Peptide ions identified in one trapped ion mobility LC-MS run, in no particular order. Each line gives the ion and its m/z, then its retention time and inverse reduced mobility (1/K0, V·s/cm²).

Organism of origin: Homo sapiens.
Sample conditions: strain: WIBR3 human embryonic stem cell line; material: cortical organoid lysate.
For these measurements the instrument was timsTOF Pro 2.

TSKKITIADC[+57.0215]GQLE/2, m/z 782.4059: 27.6 min, 1/K0 0.976
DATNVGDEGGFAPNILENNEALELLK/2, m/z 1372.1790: 89.2 min, 1/K0 1.283
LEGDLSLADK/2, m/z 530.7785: 33.8 min, 1/K0 0.814
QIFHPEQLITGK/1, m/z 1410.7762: 48.8 min, 1/K0 1.539
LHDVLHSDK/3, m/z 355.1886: 7.4 min, 1/K0 0.685
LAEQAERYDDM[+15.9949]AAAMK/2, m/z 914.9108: 27.2 min, 1/K0 1.139
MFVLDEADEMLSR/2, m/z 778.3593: 73.1 min, 1/K0 0.982
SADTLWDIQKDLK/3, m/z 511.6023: 55.6 min, 1/K0 0.809
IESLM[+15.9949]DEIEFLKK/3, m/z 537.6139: 58.2 min, 1/K0 0.768
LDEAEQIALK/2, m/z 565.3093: 36.7 min, 1/K0 0.860
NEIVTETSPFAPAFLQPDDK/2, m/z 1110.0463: 70.2 min, 1/K0 1.176
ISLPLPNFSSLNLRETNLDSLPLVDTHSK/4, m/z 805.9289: 91.1 min, 1/K0 0.940
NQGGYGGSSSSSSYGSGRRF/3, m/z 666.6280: 16.1 min, 1/K0 0.894
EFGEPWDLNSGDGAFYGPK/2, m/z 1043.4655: 67.8 min, 1/K0 1.122
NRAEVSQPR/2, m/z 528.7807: 3.7 min, 1/K0 0.837
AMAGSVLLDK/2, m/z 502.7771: 34.1 min, 1/K0 0.811
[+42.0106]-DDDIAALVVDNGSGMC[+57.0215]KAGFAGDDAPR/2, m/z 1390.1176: 72.9 min, 1/K0 1.330
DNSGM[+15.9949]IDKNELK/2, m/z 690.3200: 12.5 min, 1/K0 0.929
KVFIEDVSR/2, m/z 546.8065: 24.3 min, 1/K0 0.845
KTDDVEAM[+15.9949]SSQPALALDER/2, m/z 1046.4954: 35.0 min, 1/K0 1.130
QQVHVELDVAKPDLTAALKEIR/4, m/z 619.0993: 74.0 min, 1/K0 0.872
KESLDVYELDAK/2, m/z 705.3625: 37.2 min, 1/K0 0.945
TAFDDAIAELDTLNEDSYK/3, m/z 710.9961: 80.1 min, 1/K0 0.913
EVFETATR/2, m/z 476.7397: 17.1 min, 1/K0 0.793
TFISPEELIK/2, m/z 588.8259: 59.5 min, 1/K0 0.856
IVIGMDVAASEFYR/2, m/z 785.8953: 68.5 min, 1/K0 0.992
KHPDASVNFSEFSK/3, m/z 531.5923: 33.6 min, 1/K0 0.748
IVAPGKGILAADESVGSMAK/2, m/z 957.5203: 49.9 min, 1/K0 1.117
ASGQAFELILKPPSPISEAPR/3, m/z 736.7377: 65.3 min, 1/K0 0.877
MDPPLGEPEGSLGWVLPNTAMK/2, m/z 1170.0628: 79.2 min, 1/K0 1.208
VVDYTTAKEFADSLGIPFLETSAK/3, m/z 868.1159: 88.8 min, 1/K0 0.944
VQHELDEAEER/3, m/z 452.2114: 11.0 min, 1/K0 0.722
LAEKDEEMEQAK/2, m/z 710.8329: 9.8 min, 1/K0 0.956
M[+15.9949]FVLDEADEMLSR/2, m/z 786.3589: 64.7 min, 1/K0 0.984
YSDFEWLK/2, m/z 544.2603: 54.8 min, 1/K0 0.849
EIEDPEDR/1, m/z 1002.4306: 12.1 min, 1/K0 1.315
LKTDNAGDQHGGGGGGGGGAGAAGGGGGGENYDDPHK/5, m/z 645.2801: 10.3 min, 1/K0 0.897
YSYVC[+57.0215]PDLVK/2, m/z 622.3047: 43.5 min, 1/K0 0.898
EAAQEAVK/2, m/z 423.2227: 3.6 min, 1/K0 0.780
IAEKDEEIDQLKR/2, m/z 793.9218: 19.3 min, 1/K0 0.992
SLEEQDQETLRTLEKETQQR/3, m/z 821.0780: 48.9 min, 1/K0 1.007
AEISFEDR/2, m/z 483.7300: 25.7 min, 1/K0 0.795
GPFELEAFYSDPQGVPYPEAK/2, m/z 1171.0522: 73.5 min, 1/K0 1.235
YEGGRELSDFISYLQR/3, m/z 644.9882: 81.4 min, 1/K0 0.820
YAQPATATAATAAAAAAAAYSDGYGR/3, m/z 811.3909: 62.3 min, 1/K0 1.029
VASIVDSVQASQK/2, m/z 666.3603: 30.9 min, 1/K0 0.927
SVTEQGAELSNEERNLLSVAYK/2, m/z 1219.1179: 60.8 min, 1/K0 1.283
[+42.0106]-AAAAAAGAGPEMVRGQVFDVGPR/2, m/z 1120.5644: 61.8 min, 1/K0 1.255
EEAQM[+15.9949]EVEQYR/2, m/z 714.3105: 20.6 min, 1/K0 0.923
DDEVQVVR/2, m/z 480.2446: 19.4 min, 1/K0 0.787
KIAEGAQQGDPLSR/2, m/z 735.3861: 17.4 min, 1/K0 0.950
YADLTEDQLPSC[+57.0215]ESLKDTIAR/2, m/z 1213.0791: 55.4 min, 1/K0 1.252
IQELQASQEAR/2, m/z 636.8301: 16.9 min, 1/K0 0.875
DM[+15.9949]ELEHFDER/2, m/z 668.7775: 25.4 min, 1/K0 0.925
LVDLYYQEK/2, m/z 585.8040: 39.1 min, 1/K0 0.884
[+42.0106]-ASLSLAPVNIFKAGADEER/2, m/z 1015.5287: 77.2 min, 1/K0 1.191
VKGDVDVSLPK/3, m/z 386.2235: 26.5 min, 1/K0 0.718